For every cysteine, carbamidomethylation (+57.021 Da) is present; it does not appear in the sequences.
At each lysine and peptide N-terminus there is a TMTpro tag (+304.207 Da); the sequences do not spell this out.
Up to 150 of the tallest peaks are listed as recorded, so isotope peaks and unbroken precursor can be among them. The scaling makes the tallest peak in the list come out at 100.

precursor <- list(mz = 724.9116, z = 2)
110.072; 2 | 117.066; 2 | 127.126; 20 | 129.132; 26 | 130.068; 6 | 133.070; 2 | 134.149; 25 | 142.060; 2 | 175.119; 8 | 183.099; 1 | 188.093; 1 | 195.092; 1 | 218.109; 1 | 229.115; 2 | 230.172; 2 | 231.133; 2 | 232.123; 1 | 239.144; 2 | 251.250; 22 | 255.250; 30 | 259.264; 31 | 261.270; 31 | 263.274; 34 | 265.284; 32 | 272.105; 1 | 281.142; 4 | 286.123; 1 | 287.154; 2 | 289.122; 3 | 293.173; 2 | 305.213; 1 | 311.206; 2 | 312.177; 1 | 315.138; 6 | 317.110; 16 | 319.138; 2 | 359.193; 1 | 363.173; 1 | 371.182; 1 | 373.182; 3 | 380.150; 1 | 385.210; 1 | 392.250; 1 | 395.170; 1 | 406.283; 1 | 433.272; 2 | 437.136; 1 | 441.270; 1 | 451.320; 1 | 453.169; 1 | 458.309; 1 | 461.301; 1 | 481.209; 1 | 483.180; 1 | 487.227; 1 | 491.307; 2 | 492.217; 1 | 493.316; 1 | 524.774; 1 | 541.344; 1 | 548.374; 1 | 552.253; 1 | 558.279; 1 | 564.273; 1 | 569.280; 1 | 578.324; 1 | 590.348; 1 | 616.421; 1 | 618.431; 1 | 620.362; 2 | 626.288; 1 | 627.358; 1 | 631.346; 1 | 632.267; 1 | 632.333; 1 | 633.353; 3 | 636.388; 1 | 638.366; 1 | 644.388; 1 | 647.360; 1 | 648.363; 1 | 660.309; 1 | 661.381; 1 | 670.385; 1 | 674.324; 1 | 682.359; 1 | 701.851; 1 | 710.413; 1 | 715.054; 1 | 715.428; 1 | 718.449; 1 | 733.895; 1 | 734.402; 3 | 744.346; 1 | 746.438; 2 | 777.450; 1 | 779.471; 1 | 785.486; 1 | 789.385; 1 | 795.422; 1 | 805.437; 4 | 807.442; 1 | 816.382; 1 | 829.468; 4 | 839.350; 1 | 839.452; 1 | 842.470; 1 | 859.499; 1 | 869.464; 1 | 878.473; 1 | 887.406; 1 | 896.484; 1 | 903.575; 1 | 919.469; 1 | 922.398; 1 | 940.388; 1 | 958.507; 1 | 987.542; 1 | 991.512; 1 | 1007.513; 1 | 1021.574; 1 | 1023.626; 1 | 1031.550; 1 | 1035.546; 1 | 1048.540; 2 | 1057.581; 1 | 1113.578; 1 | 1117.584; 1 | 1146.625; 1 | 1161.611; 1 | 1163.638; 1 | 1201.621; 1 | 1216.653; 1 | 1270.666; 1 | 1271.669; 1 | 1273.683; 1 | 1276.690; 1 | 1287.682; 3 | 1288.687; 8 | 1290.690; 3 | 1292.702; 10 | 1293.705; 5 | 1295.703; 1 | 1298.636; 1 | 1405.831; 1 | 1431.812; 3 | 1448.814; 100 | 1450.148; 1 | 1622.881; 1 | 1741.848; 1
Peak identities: 127.126 = reporter, 129.132 = reporter, 134.149 = reporter, 175.119 = y1, 305.213 = tag ion, 392.250 = b1, 458.309 = y4, 620.362 = b3, 627.358 = y5-NH3, 644.388 = y5, 715.428 = y6, 734.402 = b4, 805.437 = b5, 829.468 = y7, 958.507 = y8, 991.512 = b6, 1048.540 = b7, 1057.581 = y9, 1161.611 = b8, 1448.814 = precursor
Peptide call: SVENAWGILR
Assignment confidence: fairly high, 90%
PTMs: only the fixed ones
Error: -1.5 ppm
Explained intensity: 37%
Bonds covered: 9 of 9
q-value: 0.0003
Protein match: Eukaryotic translation initiation factor 3 subunit D (Eif3d, A0A061IEG5)
Species: Cricetulus griseus
Neutral mass: 1447.809 Da
Termini: one end was not made by the enzyme
Order taken from the database: none

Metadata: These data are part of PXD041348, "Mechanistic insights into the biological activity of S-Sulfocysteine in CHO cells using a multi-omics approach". The sample was sourced from Cricetulus griseus. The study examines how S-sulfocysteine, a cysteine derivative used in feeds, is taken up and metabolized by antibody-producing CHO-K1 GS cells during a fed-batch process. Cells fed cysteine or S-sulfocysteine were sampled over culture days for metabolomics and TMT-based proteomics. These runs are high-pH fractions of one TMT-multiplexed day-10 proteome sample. Experimental condition: run type: fraction series; strain: CHO-K1 GS; material: cells; extract: tryptic peptides, high pH reversed-phase fraction; fraction: fraction 3. Protein cleavage by trypsin. Source instrument: timsTOF Pro.